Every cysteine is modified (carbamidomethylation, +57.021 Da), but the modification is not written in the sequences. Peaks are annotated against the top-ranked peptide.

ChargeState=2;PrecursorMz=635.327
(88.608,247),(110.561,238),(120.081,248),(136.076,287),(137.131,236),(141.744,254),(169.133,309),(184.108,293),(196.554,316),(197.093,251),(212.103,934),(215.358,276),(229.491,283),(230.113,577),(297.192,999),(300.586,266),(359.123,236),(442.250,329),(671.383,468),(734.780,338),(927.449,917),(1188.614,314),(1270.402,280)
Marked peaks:
| m/z | ion |
|---|---|
| 927.449 | y7 |
| 230.113 | b3 +AGT |
| 212.103 | b3-H2O |
| 136.076 | immonium Y |
Likeliest peptide: AGTLPTQQYYK
How sure: weak
Other possibilities: none

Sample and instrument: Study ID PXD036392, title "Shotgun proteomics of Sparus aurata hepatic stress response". The origin of the sample is Sparus aurata. The sample: material: liver; trial: net handling; time: 45 days. Proteolytic enzyme: trypsin. Acquired on Q Exactive.